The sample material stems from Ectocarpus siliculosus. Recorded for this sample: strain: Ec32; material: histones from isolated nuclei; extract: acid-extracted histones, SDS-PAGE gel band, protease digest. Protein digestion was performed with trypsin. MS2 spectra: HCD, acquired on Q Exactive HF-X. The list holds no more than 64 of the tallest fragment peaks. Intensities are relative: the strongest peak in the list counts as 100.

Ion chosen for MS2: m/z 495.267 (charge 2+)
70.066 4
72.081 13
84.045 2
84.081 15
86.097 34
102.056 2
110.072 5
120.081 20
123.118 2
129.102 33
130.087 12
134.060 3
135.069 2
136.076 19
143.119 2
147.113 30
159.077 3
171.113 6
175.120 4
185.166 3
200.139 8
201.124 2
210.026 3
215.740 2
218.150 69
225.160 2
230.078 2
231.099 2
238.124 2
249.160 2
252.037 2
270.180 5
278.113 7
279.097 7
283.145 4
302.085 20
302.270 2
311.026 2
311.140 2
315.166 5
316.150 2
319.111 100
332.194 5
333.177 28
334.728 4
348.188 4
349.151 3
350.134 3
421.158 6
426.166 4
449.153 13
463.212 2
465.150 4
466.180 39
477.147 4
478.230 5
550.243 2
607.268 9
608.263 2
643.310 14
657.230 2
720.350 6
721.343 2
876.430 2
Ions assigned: y1 +K at 147.113, y4 +GSG at 348.188, y5 +N(+0.98) at 463.212, y6 +S at 550.243, y7 +G at 607.268, y8 +L at 720.350, y10 +GV at 876.430, b2 +IG at 171.113, b3 +V at 270.180, y1-H2O at 129.102, y1-NH3 at 130.087, a2 at 143.119, immonium V at 72.081, immonium K-NH3 at 84.081, immonium L/I at 86.097
Best hit: IGVLGSN(+0.98)GSGK
How sure: 0.98
PTMs: deamidation on N7 | Molecular formula: C41H72N12O16 | Monoisotopic mass: 988.5189 Da | Explained intensity: 28% | Bonds covered: 8 of 10 | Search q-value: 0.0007 | Order not shown by the fragments: G8-G10